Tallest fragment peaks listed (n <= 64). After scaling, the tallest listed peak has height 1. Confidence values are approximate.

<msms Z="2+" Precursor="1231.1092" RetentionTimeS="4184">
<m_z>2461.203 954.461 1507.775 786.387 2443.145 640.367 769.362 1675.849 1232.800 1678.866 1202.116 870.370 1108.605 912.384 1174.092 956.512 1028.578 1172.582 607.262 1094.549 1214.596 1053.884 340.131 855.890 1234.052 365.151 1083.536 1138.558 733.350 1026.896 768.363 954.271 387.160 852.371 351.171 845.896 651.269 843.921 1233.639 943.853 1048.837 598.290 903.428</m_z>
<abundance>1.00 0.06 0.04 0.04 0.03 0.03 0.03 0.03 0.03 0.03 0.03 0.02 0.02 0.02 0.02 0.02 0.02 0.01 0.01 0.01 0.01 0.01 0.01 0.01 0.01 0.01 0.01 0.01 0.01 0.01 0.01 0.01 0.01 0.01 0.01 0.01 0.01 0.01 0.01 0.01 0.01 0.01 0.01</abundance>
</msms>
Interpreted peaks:
  598.29 b_6
  640.37 y_6
  768.36 b_8-H2O
  769.36 b_8-NH3
  786.39 b_8
  954.46 b_10
  1138.56 y_23(2+)
  1174.09 y_24(2+)
  1507.78 y_15
  1675.85 y_17
  2461.20 p
Interpretation: NALGNQSTPAPPTGEVADTPLEPGK
How sure: highly likely
Could also be: none
Calculated monoisotopic mass: 2460.2132 Da
Bond coverage: 6 of 24
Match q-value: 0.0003
Measured neutral mass: 2460.204 Da

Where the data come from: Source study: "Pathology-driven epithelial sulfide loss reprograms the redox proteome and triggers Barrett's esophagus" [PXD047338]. Sample from Homo sapiens. Biopsies lysed in HEN buffer with NBF-Cl; persulfidated proteins enriched (dimedone-based switch) or total proteome after methanol/chloroform precipitation; trypsin digestion, HLB desalting; nanoLC C18 gradient, timsTOF Pro 2 PASEF DDA; PEAKS Online. Recorded for this sample: material: esophageal biopsy. The protease used was trypsin. The mass spectrometer was timsTOF Pro 2.